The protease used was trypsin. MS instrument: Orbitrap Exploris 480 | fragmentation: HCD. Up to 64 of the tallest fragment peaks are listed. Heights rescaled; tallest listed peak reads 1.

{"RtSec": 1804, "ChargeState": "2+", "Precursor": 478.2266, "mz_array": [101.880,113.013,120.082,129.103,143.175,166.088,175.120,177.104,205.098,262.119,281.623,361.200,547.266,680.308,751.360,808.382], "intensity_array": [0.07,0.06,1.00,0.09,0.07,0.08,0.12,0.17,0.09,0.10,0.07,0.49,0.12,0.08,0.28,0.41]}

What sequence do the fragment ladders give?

Precursor (2+) at m/z 478.2266: neutral mass 954.439 Da.

y ladder, starting at 19.018 for water plus a proton, read from the C-terminus:
y1 175.120: +156.102 = R
y2 361.200: +186.080 = W
y? 547.266: +186.066 = perhaps W, or A + D, or E + G (order unknown)
y? 751.360: +204.094 = perhaps F + G (order unknown)
y? 808.382: +57.022 = G
From: last y ion; to: whole peptide (MH+); difference: 147.06 = F

The b series is read from the N-terminus and starts from a proton (1.007):
b2 205.098: +204.091 = perhaps F + G (order unknown)
b3 262.119: +57.021 = G

Across the two ladders, b 262.119 to the complement of y 547.266: 147.07 = F

These steps get as far as FGGF[186.066]WR, leaving the gaps open.

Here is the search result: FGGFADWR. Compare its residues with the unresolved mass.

The gap of 186.066 is AD, calculated 186.064.
Whole peptide: calculated 954.435 Da, measured 954.439.

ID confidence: confident, 99%
Peaks accounted for:
y1	175.120
y2	361.200
y4	547.266
y6	751.360
y7	808.382
b2	205.098
b3	262.119
a2	177.104
imm(F)	120.082